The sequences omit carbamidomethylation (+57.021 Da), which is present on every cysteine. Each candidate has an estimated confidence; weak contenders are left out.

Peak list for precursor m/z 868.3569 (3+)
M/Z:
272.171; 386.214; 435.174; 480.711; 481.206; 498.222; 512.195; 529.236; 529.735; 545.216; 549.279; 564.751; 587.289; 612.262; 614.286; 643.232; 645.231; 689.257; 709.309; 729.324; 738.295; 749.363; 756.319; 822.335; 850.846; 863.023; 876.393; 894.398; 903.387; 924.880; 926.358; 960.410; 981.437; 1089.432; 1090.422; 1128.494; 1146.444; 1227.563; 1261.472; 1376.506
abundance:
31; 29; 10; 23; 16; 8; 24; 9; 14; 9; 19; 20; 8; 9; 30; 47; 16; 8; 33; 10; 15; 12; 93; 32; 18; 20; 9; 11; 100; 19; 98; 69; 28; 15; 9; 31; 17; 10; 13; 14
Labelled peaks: 272.171 -> y2, 386.214 -> y3, 435.174 -> y6^2, 480.711 -> b8^2, 498.222 -> int PAVDD, 512.195 -> b4, 529.236 -> b9^2, 545.216 -> y8^2, 549.279 -> y4, 564.751 -> b10^2, 614.286 -> b11^2, 643.232 -> b5, 709.309 -> y5, 729.324 -> b13^2, 738.295 -> y12^2, 756.319 -> b6, 822.335 -> y14^2, 850.846 -> y15^2, 903.387 -> b7, 926.358 -> y7, 960.410 -> b8, 1089.432 -> y8, 1128.494 -> b10, 1146.444 -> y9, 1227.563 -> b11, 1261.472 -> y10, 1376.506 -> y11
ID: HDCVMIFGPAVDDGYGCCYNPR (confidence 99%)
Precursor mass error: -0.3 ppm; Explained intensity: 82%; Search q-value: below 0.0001; Source protein: Choline/carnitine acyltransferase domain-containing protein (EDS130_LOCUS11981, A0A814CJB3)

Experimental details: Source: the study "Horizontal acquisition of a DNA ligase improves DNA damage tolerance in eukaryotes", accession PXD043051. Species of origin: Adineta vaga. Sample conditions: material: whole animal soluble protein extract. The digesting enzyme was trypsin. Recorded on timsTOF Pro.